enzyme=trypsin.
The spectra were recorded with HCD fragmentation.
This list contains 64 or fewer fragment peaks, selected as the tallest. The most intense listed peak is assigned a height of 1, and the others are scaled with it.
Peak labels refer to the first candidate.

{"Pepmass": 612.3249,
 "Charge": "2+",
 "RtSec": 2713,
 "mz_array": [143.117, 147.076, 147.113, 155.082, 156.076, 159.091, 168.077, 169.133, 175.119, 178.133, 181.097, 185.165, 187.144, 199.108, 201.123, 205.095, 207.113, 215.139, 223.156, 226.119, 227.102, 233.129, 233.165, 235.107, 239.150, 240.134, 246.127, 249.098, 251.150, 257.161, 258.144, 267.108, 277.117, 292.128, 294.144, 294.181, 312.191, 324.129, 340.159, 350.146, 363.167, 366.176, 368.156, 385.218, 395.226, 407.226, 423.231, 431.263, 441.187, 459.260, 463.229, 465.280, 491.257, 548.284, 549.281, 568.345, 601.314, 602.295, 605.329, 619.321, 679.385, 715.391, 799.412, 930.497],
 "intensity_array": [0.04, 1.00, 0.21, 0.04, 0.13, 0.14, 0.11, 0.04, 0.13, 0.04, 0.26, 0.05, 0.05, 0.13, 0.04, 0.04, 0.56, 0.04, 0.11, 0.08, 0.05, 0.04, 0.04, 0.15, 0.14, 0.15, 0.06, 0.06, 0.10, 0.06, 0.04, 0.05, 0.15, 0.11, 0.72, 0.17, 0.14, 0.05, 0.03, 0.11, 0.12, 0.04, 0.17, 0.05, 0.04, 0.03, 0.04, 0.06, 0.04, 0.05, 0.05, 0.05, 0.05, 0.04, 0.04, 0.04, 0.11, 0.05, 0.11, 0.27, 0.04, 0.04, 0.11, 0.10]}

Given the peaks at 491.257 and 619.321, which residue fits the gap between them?
Measured gap 128.064 versus residue mass 128.059: a match to glutamine (Q).

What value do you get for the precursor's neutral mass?
The expression (m/z − 1.00728) × 2 evaluates to 1222.635 Da.

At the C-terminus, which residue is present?
Glutamine [Q].

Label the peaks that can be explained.
147.076 (y1+), 294.144 (y2+), 407.226 (y3+), 605.329 (y5+), 235.107 (b2+), 363.167 (b3+), 491.257 (b4+), 619.321 (b5+), 930.497 (b8+), 277.117 (y2-NH3+), 601.314 (b5-H2O+), 602.295 (b5-NH3+), 799.412 (b7-H2O+), 207.113 (a2+), 181.097 (int(PT-H2O)), 187.144 (int(TI-CO)), 199.108 (int(PT)), 215.139 (int(TI)), 226.119 (int(QP)), 257.161 (int(QK)), 292.128 (int(YQ)), 294.181 (int(PTI-H2O)), 312.191 (int(PTI)), 385.218 (int(QKQ)), 459.260 (int(PTIF)), 548.284 (int(YQKQ))

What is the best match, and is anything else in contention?
AYQKQPTIFQ, confident

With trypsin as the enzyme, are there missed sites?
Yes; the enzyme missed 1, after K4.